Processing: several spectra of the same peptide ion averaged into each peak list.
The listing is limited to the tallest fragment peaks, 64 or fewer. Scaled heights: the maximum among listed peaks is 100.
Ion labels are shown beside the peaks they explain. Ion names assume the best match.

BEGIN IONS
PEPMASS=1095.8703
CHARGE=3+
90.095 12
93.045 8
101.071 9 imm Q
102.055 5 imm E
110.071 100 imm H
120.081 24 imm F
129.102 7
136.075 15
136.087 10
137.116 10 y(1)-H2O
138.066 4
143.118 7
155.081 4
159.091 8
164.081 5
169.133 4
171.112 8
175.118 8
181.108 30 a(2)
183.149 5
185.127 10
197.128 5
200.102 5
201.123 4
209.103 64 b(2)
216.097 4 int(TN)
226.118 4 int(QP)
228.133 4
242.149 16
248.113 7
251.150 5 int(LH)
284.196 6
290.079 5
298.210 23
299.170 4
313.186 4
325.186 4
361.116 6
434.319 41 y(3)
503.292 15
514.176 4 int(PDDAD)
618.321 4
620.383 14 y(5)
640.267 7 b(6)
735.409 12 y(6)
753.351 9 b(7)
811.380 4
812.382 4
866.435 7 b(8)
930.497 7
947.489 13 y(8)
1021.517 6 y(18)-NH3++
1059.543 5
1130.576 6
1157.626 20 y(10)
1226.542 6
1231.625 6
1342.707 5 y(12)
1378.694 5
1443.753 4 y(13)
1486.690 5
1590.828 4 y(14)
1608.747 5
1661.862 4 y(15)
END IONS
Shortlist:
- HATNSELLC(+58.01)EAFLHAFTGQPLPDDADLR(+10.01)K(+8.01) [probable]
PTMs: carboxymethylation on C9, a heavy SILAC label on R28 and a heavy SILAC label on K29; Chemical formula: C131[13C]12H219N33[15N]6O47S; Monoisotopic mass: 3284.5891 Da; Explained intensity: 59%; Backbone bonds with an ion: 13 of 28; Protein match: Met repressor (metJ, P0A8U6); Protein's organism: Escherichia coli

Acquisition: Sample origin: Escherichia coli. MS2 fragmentation method: HCD.